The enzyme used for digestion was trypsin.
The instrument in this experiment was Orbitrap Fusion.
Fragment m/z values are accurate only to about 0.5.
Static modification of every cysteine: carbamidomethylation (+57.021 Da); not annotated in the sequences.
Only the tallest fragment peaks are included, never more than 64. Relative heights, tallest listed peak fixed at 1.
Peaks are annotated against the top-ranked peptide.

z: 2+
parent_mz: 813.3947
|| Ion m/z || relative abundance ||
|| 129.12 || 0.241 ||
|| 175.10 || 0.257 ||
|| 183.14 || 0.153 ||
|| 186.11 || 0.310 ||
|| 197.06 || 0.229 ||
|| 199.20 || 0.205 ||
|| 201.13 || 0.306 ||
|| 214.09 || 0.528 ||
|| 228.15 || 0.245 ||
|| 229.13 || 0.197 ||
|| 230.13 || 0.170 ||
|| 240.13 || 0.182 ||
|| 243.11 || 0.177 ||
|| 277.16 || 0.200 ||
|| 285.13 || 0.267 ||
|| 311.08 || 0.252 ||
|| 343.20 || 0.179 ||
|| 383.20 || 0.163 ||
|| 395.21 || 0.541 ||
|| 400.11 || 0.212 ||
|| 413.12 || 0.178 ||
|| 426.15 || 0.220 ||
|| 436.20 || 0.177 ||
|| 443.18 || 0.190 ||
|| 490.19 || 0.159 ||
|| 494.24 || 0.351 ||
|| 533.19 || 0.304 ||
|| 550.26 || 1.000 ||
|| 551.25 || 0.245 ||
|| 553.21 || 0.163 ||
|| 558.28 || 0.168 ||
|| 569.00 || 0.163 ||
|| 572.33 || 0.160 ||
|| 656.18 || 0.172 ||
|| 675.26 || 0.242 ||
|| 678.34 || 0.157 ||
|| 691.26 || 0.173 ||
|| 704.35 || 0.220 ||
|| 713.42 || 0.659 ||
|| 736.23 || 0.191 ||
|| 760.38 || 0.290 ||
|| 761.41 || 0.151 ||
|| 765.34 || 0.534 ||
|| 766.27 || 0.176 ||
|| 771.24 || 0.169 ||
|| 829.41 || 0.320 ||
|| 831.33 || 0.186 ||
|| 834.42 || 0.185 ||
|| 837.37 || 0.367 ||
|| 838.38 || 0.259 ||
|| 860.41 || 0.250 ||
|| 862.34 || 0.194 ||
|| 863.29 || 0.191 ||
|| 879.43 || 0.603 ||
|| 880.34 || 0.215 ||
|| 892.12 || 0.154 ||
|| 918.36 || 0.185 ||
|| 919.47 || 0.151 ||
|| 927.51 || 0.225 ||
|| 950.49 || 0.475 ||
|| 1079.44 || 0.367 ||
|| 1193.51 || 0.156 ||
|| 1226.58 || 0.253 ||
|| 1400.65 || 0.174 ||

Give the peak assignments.
y3 +TFK	395.21
y4 +V	494.24
y7 +NND	837.37
y8 +L	950.49
y9 +E	1079.44
y10 +F	1226.58
b2 +VN	214.09
b3 +A	285.13
b4 +D	400.11
y1-H2O	129.12
y2-NH3	277.16
b2-NH3	197.06
b4-NH3	383.20
b7-H2O	771.24
a2	186.11

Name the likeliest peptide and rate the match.
VNADFELNNDVTFK
Confidence: very high

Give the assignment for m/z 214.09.
At m/z 214.09: b2, corresponding to the first 2 residues (VN), charge 1+.

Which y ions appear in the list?
y3, y4, y7, y8, y9 and y10.